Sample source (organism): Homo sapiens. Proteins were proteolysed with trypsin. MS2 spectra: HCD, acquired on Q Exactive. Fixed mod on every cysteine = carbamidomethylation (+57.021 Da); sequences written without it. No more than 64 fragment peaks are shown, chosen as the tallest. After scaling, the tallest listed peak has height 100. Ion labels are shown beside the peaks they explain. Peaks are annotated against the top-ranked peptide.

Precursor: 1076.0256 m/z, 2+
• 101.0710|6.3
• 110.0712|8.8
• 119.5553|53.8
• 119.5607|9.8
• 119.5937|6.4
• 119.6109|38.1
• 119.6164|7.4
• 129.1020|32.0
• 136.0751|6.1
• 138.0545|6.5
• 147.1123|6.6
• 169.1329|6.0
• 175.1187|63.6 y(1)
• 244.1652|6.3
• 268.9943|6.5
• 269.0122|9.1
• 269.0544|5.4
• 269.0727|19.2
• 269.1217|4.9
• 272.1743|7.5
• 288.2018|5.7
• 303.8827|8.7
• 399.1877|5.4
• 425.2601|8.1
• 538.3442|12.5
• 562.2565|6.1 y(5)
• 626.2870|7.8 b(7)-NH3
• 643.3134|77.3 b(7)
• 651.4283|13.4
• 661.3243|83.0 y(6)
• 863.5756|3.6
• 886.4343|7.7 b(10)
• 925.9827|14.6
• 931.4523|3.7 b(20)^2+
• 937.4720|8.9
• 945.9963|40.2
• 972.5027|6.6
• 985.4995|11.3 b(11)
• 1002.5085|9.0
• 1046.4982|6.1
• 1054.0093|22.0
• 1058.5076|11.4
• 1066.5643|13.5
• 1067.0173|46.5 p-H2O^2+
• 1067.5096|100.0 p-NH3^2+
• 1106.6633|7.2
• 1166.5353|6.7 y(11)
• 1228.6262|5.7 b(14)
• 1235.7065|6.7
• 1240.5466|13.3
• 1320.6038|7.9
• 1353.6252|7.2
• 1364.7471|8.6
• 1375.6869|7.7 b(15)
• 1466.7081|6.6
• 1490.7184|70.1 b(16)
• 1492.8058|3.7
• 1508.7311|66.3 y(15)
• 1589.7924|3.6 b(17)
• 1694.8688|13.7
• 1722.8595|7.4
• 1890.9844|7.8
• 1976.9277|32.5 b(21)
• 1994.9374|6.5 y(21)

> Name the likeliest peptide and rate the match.
RGTGGVDTAAVGSVFDVSNADR
Confidence: near certain

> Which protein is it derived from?
Creatine kinase M-type (CKM, P06732), residues 320 to 341.

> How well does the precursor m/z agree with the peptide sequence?
The theoretical m/z is 1076.0249, which gives an error of +0.7 ppm.